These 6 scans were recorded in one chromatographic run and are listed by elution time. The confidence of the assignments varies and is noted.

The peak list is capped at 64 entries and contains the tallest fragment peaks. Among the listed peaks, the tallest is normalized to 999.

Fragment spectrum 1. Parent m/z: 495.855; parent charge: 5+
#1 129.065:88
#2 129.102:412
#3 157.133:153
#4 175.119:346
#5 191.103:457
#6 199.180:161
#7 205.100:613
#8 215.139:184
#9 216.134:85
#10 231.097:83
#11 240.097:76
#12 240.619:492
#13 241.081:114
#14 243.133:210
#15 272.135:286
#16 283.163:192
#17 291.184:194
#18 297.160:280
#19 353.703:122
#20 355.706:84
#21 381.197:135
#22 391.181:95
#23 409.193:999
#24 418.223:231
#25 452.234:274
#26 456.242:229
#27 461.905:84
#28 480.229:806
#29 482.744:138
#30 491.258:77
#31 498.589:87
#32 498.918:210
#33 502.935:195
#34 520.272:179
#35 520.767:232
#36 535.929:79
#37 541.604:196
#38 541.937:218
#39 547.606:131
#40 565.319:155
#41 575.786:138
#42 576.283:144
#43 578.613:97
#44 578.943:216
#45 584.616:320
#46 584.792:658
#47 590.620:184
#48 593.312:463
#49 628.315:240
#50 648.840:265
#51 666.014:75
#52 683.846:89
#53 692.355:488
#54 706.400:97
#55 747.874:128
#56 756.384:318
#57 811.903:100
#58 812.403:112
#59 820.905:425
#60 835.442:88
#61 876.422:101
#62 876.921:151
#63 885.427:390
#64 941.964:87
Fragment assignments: 175.119: y1 +R, 291.184: y4^2+ +HLR, 355.706: y5^2+ +E, 456.242: y7^2+ +SN, 520.272: y8^2+ +Q, 584.792: y9^2+ +Q(+0.98), 648.840: y10^2+ +K, 692.355: y11^2+ +S, 461.905: y11^3+, 756.384: y12^2+ +Q, 820.905: y13^2+ +E, 547.606: y13^3+, 885.427: y14^2+ +E, 590.620: y14^3+, 941.964: y15^2+ +L, 628.315: y15^3+, 666.014: y16^3+ +L, 272.135: b2 +RD, 409.193: b3 +H, 205.100: b3^2+, 480.229: b4 +A, 240.619: b4^2+, 593.312: b5 +L, 297.160: b5^2+, 706.400: b6 +L, 353.703: b6^2+, 835.442: b7 +E, 418.223: b7^2+, 482.744: b8^2+ +E, 575.786: y9-H2O^2+, 683.846: y11-NH3^2+, 747.874: y12-NH3^2+, 811.903: y13-H2O^2+, 876.422: y14-H2O^2+, 876.921: y14-NH3^2+, 391.181: b3-H2O, 576.283: b5-NH3, 381.197: a3, 452.234: a4, 565.319: a5, 215.139: internal-LE-CO, 216.134: internal-SK, 243.133: internal-LE, 812.403: y13-H2O^2+ 13C
Likeliest peptide: RDHALLEEQSKQ(+0.98)QSNEHLRR
Confidence: low
Other possibilities: RDHALLEEQSKQQ(+0.98)SNEHLRR (very low); RDHALLEEQSKQQSN(+0.98)EHLRR (very low)
The doubt is over which residue is modified.
Measured neutral mass: 2474.239 Da

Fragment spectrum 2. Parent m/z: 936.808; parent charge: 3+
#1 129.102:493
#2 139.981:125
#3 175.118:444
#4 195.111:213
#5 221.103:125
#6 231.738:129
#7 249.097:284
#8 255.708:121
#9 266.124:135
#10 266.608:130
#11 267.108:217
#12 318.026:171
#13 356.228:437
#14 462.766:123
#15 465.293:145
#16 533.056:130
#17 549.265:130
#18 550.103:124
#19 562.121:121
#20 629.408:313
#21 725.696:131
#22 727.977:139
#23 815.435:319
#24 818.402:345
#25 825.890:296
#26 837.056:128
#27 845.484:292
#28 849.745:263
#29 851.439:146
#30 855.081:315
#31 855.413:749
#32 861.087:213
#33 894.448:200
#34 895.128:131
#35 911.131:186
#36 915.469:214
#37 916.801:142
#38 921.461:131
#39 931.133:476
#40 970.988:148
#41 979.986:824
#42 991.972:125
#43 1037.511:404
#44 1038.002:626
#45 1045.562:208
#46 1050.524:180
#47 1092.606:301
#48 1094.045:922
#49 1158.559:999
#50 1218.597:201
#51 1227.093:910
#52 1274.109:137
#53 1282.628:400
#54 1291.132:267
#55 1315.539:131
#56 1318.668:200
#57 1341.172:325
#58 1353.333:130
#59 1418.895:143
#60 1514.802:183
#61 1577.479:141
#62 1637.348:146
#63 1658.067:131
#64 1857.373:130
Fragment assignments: 175.118: y1 +R, 629.408: y5, 845.484: y7 +SQ(+0.98), 1045.562: y9 +AE, 815.435: y14^2+, 915.469: y16^2+ +AE, 979.986: y17^2+ +E, 1037.511: y18^2+ +D, 1094.045: y19^2+ +L, 1158.559: y20^2+ +E, 1227.093: y21^2+ +H, 818.402: y21^3+, 1291.132: y22^2+ +Q, 861.087: y22^3+, 356.228: b3 +KVQ, 1050.524: b9, 825.890: b14^2+, 970.988: y17-H2O^2+, 1218.597: y21-NH3^2+, 1282.628: y22-NH3^2+, 931.133: p-NH3^3+, 249.097: internal-HE-H2O, 266.124: internal-QH, 267.108: internal-HE
Likeliest peptide: KVQHELDEAEERADIAESQ(+0.98)VNKLR
Confidence: fairly high
Other possibilities: KVQHELDEAEERADIAESQVN(+0.98)KLR (very low)
The doubt is over which residue is modified.
Modifications: deamidation on Q19 | Theoretical neutral mass: 2807.4050 Da | Measured neutral mass: 2807.402 Da | Residues the ladder does not order: K1-V2, E11-D14, A16-E17, S18-Q19, V20-L23

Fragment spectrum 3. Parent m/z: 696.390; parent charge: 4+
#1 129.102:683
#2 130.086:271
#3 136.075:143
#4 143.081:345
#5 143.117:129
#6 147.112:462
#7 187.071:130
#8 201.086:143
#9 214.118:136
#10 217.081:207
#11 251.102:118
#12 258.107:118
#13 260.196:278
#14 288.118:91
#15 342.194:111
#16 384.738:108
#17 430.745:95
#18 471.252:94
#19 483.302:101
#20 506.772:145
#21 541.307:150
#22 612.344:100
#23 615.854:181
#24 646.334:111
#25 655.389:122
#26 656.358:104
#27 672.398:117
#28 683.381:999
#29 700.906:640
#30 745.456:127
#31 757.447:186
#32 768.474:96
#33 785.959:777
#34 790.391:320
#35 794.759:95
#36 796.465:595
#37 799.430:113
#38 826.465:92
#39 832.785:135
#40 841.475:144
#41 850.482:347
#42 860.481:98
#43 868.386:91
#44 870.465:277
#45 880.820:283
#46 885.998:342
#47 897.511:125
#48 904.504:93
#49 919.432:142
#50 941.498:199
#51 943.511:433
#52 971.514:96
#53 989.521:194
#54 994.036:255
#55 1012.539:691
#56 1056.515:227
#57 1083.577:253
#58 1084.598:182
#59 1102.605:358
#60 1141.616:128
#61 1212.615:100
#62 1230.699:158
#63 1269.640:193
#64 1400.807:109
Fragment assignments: 147.112: y1 +K, 260.196: y2 +I, 745.456: y6, 860.481: y7 +D, 430.745: y7^2+, 989.521: y8 +E, 1102.605: y9 +L, 1230.699: y10 +K, 615.854: y10^2+, 672.398: y11^2+ +L, 1400.807: y12 +G, 700.906: y12^2+, 757.447: y13^2+ +L, 785.959: y14^2+ +G, 850.482: y15^2+ +E, 885.998: y16^2+ +A, 943.511: y17^2+ +D, 994.036: y18^2+ +T, 880.820: y24^3+, 904.504: y25^3+ +A, 143.081: b2 +AA, 214.118: b3 +A, 483.302: b5 +LR, 683.381: b7 +AE, 342.194: b7^2+, 796.465: b8 +I, 897.511: b9 +T, 1012.539: b10 +D, 506.772: b10^2+, 1083.577: b11 +A, 1212.615: b12 +E, 1269.640: b13 +G, 129.102: y1-H2O, 130.086: y1-NH3, 971.514: y8-H2O, 1084.598: y9-H2O, 841.475: y15-H2O^2+, 1141.616: y21-H2O^2+, 655.389: a7, 768.474: a8, 187.071: internal-DA, 201.086: internal-AE, 217.081: internal-TD, 258.107: internal-AEG, 288.118: internal-TDA
Likeliest peptide: AAALRAEITDAEGLGLKLEDRETVIK
Confidence: high
Modifications: none | Theoretical neutral mass: 2781.5236 Da | Measured neutral mass: 2781.531 Da | Residues the ladder does not order: L4-R5, A6-E7, R21-V24

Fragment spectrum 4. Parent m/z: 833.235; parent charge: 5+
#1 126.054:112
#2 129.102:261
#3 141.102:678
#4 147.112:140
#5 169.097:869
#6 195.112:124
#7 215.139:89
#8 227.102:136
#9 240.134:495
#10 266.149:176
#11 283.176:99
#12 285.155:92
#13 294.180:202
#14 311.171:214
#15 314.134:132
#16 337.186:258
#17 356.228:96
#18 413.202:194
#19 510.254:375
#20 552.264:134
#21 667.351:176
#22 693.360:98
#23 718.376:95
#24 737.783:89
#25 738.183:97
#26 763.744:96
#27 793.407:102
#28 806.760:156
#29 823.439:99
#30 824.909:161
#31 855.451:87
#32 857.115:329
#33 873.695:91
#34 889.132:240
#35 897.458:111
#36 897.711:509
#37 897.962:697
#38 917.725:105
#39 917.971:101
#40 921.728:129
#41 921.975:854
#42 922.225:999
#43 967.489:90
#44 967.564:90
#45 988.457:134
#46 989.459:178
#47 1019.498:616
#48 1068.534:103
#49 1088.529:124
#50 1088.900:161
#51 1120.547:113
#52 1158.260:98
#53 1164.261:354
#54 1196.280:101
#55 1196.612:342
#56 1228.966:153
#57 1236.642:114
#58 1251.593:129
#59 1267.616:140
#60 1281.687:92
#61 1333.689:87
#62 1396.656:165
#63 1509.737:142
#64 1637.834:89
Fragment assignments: 147.112: y1 +K, 294.180: y2 +F, 552.264: y4 +EE, 793.407: y6 +QI, 1019.498: y8 +PE, 510.254: y8^2+, 1120.547: y9 +T, 1267.616: y10 +F, 1396.656: y11 +E, 1509.737: y12 +I, 1637.834: y13 +K, 1196.280: y30^3+, 240.134: b3 +AAP, 311.171: b4 +A, 129.102: y1-H2O, 283.176: a4, 266.149: internal-PAP, 337.186: internal-APAP, 1196.612: y30^3+ 13C
Likeliest peptide: AAPAPAPPPEPERPKEVEFDASKIKIEFTPEQIEEFK
Confidence: fairly high
Modifications: none | Theoretical neutral mass: 4161.1310 Da | Measured neutral mass: 4161.139 Da | Residues the ladder does not order: A1-P3, P5-P7, P8-I24, P30-E31, Q32-I33

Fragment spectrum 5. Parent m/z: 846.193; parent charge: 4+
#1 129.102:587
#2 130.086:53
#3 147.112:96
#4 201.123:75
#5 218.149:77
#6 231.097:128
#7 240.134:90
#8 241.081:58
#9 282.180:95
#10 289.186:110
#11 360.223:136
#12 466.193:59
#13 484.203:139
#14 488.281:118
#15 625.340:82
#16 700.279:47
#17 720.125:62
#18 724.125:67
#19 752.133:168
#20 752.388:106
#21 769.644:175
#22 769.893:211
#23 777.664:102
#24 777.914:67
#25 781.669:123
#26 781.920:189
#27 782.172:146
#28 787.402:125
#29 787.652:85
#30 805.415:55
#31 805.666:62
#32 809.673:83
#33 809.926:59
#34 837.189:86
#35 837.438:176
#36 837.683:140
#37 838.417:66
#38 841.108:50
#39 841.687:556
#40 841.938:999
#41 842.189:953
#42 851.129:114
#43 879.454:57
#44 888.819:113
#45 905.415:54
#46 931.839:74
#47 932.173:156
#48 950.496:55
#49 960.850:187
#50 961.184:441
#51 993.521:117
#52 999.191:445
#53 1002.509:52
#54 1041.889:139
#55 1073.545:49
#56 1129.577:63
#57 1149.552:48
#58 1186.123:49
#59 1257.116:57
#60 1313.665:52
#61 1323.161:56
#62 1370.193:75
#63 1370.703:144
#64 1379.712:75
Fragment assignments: 147.112: y1 +K, 218.149: y2 +A, 289.186: y3 +A, 360.223: y4 +A, 488.281: y5 +Q, 625.340: y6 +H, 851.129: y23^3+, 888.819: y24^3+ +I, 931.839: y25^3+ +E, 960.850: y26^3+ +S, 999.191: y27^3+ +D, 1041.889: y28^3+ +K, 781.669: y28^4+, 129.102: y1-H2O, 130.086: y1-NH3, 201.123: y2-NH3, 241.081: b2-H2O, 484.203: b4-H2O, 700.279: b6-H2O, 1257.116: b22-H2O^2+, 1313.665: b23-H2O^2+, 1370.193: b24-H2O^2+, 1370.703: b24-NH3^2+, 231.097: a2, 841.687: p-H2O^4+, 841.938: p-NH3^4+, 781.920: y28^4+ 13C, 782.172: y28^4+ 13C2, 842.189: p-NH3^4+ 13C, 932.173: y25^3+ 13C, 961.184: y26^3+ 13C
Likeliest peptide: EEKDSEITSTRDELLSARDEILLLHQAAAK
Confidence: fairly high
Modifications: none | Theoretical neutral mass: 3380.7423 Da | Measured neutral mass: 3380.743 Da | Residues the ladder does not order: T8-L24

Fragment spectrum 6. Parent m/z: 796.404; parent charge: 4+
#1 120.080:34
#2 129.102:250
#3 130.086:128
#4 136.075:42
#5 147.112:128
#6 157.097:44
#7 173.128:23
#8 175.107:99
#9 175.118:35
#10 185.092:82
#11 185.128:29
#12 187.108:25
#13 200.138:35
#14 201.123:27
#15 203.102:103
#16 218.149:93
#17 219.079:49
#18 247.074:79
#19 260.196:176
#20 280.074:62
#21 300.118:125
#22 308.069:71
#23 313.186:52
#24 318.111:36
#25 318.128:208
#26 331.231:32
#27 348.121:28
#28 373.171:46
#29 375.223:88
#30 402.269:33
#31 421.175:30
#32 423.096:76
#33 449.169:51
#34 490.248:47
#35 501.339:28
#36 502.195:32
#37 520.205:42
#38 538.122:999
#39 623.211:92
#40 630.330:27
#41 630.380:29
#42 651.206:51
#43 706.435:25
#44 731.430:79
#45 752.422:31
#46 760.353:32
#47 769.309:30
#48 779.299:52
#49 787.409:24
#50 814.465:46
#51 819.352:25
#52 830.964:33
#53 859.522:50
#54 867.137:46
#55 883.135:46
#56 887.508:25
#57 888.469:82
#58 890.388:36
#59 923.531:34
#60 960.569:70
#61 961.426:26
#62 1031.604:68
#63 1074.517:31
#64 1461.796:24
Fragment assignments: 147.112: y1 +K, 218.149: y2 +A, 331.231: y3 +L, 402.269: y4 +A, 501.339: y5 +V, 630.380: y6 +E, 731.430: y7 +T, 859.522: y8 +K, 960.569: y9 +T, 1031.604: y10 +A, 1461.796: y14, 830.964: y16^2+ +AK, 887.508: y17^2+ +L, 888.469: y25^3+, 203.102: b2 +TT, 318.128: b3 +D, 449.169: b4 +M, 520.205: b5 +A, 961.426: b9, 129.102: y1-H2O, 130.086: y1-NH3, 200.138: y2-H2O, 201.123: y2-NH3, 185.092: b2-H2O, 300.118: b3-H2O, 502.195: b5-H2O, 175.107: a2, 421.175: a4, 313.186: internal-PSK, 318.111: internal-DMA, 348.121: internal-TDM
Likeliest peptide: TTDMAPSKETEM(+15.99)ALAKDMALATKTEVALAK
Confidence: high
Modifications: oxidation on M12 | Theoretical neutral mass: 3181.5920 Da | Measured neutral mass: 3181.587 Da | Residues the ladder does not order: P6-E9, T10-A13, A15-K16, D17-L20

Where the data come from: Source species: Homo sapiens. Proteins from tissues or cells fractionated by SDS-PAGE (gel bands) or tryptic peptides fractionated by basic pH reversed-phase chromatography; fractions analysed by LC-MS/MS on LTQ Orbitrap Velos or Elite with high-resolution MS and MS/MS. Conditions of this sample: clinical group: histologically normal; time: fetal; material: heart; extract: basic reversed-phase peptide fractionation; method: basic reversed-phase fractionation, LTQ Orbitrap Elite; fraction: 03. The enzyme used for digestion was trypsin. Which fragmentation method? HCD.